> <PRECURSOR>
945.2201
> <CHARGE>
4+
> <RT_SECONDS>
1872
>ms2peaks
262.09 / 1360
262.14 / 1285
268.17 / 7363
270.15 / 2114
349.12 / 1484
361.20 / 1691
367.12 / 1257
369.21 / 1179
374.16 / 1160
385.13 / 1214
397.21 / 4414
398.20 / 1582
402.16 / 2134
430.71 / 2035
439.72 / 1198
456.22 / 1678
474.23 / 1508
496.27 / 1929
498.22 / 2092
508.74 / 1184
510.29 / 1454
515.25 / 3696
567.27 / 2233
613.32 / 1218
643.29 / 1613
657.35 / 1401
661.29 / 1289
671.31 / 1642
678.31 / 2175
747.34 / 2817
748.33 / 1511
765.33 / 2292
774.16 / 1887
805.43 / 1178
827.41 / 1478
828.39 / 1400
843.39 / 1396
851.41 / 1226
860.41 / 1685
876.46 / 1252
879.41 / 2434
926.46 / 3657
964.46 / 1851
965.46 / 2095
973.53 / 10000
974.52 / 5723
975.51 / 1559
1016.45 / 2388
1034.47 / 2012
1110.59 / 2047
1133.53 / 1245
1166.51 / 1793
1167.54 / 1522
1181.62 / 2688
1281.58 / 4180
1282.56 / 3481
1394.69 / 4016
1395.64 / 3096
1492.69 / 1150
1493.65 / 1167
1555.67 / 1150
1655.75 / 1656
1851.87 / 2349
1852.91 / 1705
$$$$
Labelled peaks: 262.14 y(2); 361.20 y(3); 805.43 y(7); 973.53 y(9); 1110.59 y(10); 1181.62 y(11); 926.46 y(17)^2+; 876.46 y(25)^3+; 402.16 b(4); 515.25 b(5); 678.31 b(6); 765.33 b(7); 965.46 b(9); 498.22 b(5)-NH3; 661.29 b(6)-NH3; 747.34 b(7)-H2O; 748.33 b(7)-NH3; 860.41 b(8)-H2O; 1034.47 b(10)-H2O; 1133.53 b(11)-H2O; 374.16 a(4); 270.15 internal PAT
Plausible peptides: {"(ac)-QSSGLYSLSSVVSVTSSSQPVTC(cam)NVAHPATNTKVDK": "40%"}
Measured neutral mass: 3776.851 Da

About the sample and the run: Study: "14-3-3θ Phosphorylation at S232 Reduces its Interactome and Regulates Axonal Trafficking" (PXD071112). The material is from Mus musculus. Experimental condition: material: cerebral cortex; genotype: 14-3-3θ S232A knock-in; sex: male; time: 3 months of age; extract: anti-14-3-3θ immunoprecipitation. Proteins were subjected to digestion with trypsin. How were the spectra acquired? On LTQ Orbitrap Velos, using HCD.